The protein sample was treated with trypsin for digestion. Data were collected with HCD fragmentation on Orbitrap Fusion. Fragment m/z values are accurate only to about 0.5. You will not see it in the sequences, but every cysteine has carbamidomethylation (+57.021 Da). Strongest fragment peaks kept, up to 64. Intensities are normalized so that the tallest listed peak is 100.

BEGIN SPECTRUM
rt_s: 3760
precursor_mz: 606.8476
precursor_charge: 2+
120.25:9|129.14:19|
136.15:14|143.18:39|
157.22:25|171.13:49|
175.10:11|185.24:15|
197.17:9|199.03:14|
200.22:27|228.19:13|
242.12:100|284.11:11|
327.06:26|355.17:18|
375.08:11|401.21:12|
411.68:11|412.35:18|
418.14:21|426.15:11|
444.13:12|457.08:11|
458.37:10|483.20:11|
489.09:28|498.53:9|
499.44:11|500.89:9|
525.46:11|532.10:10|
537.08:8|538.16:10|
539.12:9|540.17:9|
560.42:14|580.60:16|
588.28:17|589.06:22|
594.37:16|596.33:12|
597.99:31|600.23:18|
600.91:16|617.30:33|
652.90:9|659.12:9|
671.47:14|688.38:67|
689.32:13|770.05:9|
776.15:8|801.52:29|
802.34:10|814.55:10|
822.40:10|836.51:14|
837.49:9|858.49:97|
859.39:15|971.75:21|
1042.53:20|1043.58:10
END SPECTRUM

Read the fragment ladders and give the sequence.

Converting the precursor at m/z 606.8476 (2+) to neutral mass gives 1211.681 Da.

y ladder, starting at 19.018 for water plus a proton, read from the C-terminus:
y1 175.10: +156.08 = R
y3 418.14: +243.04 = a gap consistent with D + K/Q, or E + N, or G + W, or R + S
y4 489.09: +70.95 = A
y5 617.30: +128.21 = K/Q
y6 688.38: +71.08 = A
y7 801.52: +113.14 = L/I
y8 858.49: +56.97 = G
y10 1042.53: +184.04 = a gap consistent with A + L/I, or P + S
How far from the last y ion to MH+? 170.16 = a gap consistent with A + V, or G + L/I

Stepping through the b ions from the N-terminus, beginning from a proton (1.007):
b2 171.13: +170.12 = a gap consistent with A + V, or G + L/I
b3 242.12: +70.99 = A
b4 355.17: +113.05 = L/I
b5 412.35: +57.18 = G
b6 525.46: +113.11 = L/I
b7 596.33: +70.87 = A

These steps get as far as [170.12]ALGLA(K/Q)A[243.04]R, leaving the gaps open. L is written for L/I.

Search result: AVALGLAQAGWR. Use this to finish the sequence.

The gap of 170.12 is AV, calculated 170.106.
The gap of 243.04 is GW, calculated 243.101.
Whole peptide: calculated 1211.677 Da, measured 1211.681.

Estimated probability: 99%
Fragment annotation: 175.10 y1, 418.14 y3, 489.09 y4, 617.30 y5, 688.38 y6, 801.52 y7, 858.49 y8, 1042.53 y10, 171.13 b2, 242.12 b3, 355.17 b4, 412.35 b5, 525.46 b6, 596.33 b7, 143.18 a2, 401.21 y3-NH3 or y7 2+, 597.99 p-H2O 2+, 689.32 y6 isotope, 802.34 y7 isotope, 859.39 y8 isotope, 1043.58 y10 isotope